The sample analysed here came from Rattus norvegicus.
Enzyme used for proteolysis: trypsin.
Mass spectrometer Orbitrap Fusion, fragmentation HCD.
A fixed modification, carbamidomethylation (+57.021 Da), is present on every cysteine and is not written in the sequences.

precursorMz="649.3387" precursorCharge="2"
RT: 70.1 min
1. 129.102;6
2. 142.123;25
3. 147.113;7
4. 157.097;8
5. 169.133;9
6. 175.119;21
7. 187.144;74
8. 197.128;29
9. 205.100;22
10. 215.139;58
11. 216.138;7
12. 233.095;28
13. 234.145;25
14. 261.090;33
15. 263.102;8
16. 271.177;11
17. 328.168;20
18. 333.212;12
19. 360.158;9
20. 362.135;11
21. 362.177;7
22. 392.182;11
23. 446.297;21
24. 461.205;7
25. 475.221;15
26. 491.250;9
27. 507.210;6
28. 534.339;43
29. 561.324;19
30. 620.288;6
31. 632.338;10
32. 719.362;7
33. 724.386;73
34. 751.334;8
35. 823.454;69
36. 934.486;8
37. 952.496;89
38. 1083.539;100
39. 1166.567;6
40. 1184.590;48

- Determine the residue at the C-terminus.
  Lysine, symbol K.

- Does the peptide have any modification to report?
  None.

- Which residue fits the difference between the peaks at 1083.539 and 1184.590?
  The match is threonine (T): gap 101.051, residue mass 101.048.

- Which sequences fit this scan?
  ITMEVYDLVSK
Probability correct: 0.99

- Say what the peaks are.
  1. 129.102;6 y1-H2O
2. 142.123;25 none
3. 147.113;7 y1
4. 157.097;8 none
5. 169.133;9 none
6. 175.119;21 none
7. 187.144;74 a2
8. 197.128;29 b2-H2O
9. 205.100;22 internal TM-CO
10. 215.139;58 b2
11. 216.138;7 none
12. 233.095;28 internal TM
13. 234.145;25 y2
14. 261.090;33 internal ME
15. 263.102;8 none
16. 271.177;11 none
17. 328.168;20 b3-H2O
18. 333.212;12 y3
19. 360.158;9 internal MEV
20. 362.135;11 internal TME
21. 362.177;7 none
22. 392.182;11 internal EVY
23. 446.297;21 y4
24. 461.205;7 internal TMEV
25. 475.221;15 b4
26. 491.250;9 internal VYDL
27. 507.210;6 internal EVYD
28. 534.339;43 none
29. 561.324;19 y5
30. 620.288;6 none
31. 632.338;10 none
32. 719.362;7 none
33. 724.386;73 y6
34. 751.334;8 none
35. 823.454;69 y7
36. 934.486;8 y8-H2O
37. 952.496;89 y8
38. 1083.539;100 y9
39. 1166.567;6 y10-H2O
40. 1184.590;48 y10

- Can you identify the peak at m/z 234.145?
  The ion observed at m/z 234.145 is y2. It represents the last 2 residues (SK), charge 1+.

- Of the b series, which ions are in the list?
  b2 and b4.